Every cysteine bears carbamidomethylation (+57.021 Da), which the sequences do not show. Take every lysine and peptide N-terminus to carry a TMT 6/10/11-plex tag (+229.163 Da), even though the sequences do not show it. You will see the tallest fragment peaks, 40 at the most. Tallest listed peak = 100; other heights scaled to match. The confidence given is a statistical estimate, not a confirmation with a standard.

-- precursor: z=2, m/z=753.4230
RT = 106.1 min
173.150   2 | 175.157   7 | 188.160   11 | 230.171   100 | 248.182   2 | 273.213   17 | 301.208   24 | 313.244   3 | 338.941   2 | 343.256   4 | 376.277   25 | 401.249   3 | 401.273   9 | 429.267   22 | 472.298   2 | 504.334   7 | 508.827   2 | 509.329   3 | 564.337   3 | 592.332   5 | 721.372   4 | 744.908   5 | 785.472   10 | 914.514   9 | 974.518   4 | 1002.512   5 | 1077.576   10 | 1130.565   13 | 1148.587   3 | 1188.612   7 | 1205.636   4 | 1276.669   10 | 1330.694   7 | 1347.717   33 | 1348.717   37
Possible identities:
- AQYED(-18.01)IAQK (strong, 85%)
Mass error: +1.5 ppm | Residues the ladder does not order: D5-A7
Annotation:
173.150   2 <unassigned> | 175.157   7 <unassigned> | 188.160   11 <unassigned> | 230.171   100 <whole tag> | 248.182   2 <unassigned> | 273.213   17 <a1> | 301.208   24 <b1> | 313.244   3 <unassigned> | 338.941   2 <unassigned> | 343.256   4 <unassigned> | 376.277   25 <y1> | 401.249   3 <unassigned> | 401.273   9 <a2> | 429.267   22 <b2> | 472.298   2 <unassigned> | 504.334   7 <y2> | 508.827   2 <unassigned> | 509.329   3 <unassigned> | 564.337   3 <a3> | 592.332   5 <b3> | 721.372   4 <b4> | 744.908   5 <parent-NH3 2+> | 785.472   10 <y5> | 914.514   9 <y6> | 974.518   4 <a7> | 1002.512   5 <b7> | 1077.576   10 <y7> | 1130.565   13 <b8> | 1148.587   3 <unassigned> | 1188.612   7 <y8-NH3> | 1205.636   4 <y8> | 1276.669   10 <unassigned> | 1330.694   7 <unassigned> | 1347.717   33 <unassigned> | 1348.717   37 <unassigned>

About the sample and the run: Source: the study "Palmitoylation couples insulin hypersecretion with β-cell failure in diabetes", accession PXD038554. Material from Mus musculus was analysed. The study asks how the depalmitoylation enzyme APT1 (Lypla1) shapes insulin secretion and β-cell failure in diabetes. Palmitoylated proteins were enriched by acyl-resin assisted capture from pancreatic islets of APT1 global knockout mice and profiled by TMT-labelled proteomics to find APT1 substrates, leading to Scamp1. Digestion was done with trypsin. Spectra from Q Exactive HF.